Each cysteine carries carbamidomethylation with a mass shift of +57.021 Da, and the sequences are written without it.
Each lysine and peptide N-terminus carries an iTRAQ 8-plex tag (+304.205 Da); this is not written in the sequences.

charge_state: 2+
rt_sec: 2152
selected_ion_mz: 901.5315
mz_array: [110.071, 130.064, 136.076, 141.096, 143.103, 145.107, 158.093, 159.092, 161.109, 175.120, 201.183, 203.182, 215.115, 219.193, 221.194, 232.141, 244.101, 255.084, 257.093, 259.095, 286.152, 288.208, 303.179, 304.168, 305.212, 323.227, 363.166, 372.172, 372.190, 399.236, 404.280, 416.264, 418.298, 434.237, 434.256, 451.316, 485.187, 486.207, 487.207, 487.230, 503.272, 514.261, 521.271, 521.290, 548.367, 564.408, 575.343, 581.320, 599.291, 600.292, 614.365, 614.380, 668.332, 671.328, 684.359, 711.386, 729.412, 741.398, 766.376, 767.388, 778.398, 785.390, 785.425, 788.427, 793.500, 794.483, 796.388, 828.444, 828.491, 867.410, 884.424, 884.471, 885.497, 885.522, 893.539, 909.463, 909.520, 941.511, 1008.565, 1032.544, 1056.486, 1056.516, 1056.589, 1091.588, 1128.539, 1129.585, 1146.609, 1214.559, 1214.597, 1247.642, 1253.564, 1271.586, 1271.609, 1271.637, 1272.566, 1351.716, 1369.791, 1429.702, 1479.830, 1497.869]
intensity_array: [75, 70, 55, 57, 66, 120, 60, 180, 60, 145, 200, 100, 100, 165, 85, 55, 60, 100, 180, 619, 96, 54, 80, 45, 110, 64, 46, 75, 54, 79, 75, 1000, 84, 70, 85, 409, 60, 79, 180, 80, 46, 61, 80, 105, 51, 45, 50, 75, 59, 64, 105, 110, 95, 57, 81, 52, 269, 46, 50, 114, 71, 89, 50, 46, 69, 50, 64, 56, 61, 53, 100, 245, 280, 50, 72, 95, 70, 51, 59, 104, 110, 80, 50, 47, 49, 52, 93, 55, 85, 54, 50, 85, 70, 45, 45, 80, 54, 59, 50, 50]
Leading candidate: EFSQLVTEIK, 90%
Modified residues: only the fixed ones
Elemental formula: C68[13C]14H136N18[15N]2O24
Monoisotopic mass: 1801.0447 Da
Intensity explained: 10%
Precursor neutral mass: 1801.048 Da
Order not shown by the fragments: S3-V6, T7-E8
Peaks accounted for: 451.32: y1, 564.41: y2, 794.48: y4, 434.26: b1, 581.32: b2, 1008.57: b6, 1351.72: b9, 778.40: b4-H2O, 1091.59: b7-H2O, 305.21: tag ion

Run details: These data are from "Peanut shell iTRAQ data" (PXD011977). Source organism: Arachis hypogaea. For digestion, trypsin was used. The instrument in this experiment was TripleTOF 5600.